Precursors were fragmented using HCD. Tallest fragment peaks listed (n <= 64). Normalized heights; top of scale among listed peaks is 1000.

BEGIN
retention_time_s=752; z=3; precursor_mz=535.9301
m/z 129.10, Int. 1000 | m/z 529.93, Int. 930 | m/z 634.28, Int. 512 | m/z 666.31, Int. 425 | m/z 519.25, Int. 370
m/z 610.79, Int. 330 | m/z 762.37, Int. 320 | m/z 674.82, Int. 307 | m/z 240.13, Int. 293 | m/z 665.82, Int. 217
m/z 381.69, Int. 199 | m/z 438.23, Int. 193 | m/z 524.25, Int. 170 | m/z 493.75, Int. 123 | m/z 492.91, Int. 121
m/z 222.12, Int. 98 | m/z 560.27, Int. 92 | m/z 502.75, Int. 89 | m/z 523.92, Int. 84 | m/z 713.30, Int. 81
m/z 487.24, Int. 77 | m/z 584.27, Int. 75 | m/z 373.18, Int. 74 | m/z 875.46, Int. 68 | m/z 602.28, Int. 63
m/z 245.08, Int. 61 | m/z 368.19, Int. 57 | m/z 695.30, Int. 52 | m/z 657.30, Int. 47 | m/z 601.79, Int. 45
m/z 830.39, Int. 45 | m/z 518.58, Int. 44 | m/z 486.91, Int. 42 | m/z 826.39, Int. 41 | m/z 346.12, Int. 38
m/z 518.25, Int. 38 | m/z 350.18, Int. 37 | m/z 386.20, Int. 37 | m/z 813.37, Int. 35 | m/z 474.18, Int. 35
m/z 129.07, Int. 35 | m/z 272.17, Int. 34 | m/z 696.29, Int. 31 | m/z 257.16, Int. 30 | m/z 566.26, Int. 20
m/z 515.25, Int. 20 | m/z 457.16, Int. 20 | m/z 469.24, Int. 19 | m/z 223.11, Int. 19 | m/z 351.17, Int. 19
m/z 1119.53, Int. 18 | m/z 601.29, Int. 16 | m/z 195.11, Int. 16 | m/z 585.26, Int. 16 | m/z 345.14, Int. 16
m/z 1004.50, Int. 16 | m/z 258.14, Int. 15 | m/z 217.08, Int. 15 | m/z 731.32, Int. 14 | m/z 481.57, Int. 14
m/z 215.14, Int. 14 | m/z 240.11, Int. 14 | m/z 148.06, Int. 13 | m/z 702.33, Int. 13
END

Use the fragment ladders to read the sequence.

At charge 3+, a precursor m/z of 535.9301 gives a neutral mass of 1604.768 Da.

Take water plus a proton (19.018) as the start and read the y series from the C-terminus:
y1 148.06: +129.04 = E
y 519.25: +371.19 = a gap (residues unknown)
y 634.28: +115.03 = D
y 762.37: +128.09 = K
y 875.46: +113.09 = L/I
y 1004.50: +129.04 = E
y 1119.53: +115.03 = D
Step from the final y ion to the whole peptide (MH+): 486.25 = a gap (residues unknown)

b series, reading in from the N-terminus, initial value a proton (1.007):
b2 258.14: +257.13 = a mass that would fit A + W, or E + K, or R + T
b3 386.20: +128.06 = Q
b5 602.28: +216.08 = a mass that would fit D + T, or E + S
b6 731.32: +129.04 = E

The complement of y 1119.53 lies 101.05 from b 386.20: T

Partial sequence: [gap 257.13]QTDELKD[gap 371.19]E. L = Leu or Ile.

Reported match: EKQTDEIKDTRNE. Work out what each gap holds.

257.13 Da is EK, whose residues add up to 257.138.
371.19 Da is TRN, whose residues add up to 371.192.
Whole peptide: calculated 1604.764 Da, measured 1604.768.

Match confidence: confident
Labelled peaks: 148.06 [y1+], 217.08 [int(TD)], 240.13 [b2-H2O+], 245.08 [y2-NH3+], 257.16 [int(KQ)], 258.14 [b2+], 345.14 [int(QTD)], 346.12 [int(TDE)], 368.19 [b3-H2O+], 373.18 [y6-NH3++], 381.69 [y6++], 386.20 [b3+], 438.23 [y7++], 469.24 [b4-H2O+], 474.18 [int(QTDE)], 492.91 [y12+++], 493.75 [y8-H2O++], 502.75 [y8++], 519.25 [y4+], 529.93 [prec-H2O+++], 560.27 [y9++], 584.27 [b5-H2O+], 601.79 [y10-H2O++], 602.28 [b5+], 610.79 [y10++], 634.28 [y5+], 665.82 [y11-H2O++], 666.31 [y11-NH3++], 674.82 [y11++], 713.30 [b6-H2O+], 731.32 [b6+], 762.37 [y6+], 826.39 [b7-H2O+], 875.46 [y7+], 1004.50 [y8+], 1119.53 [y9+]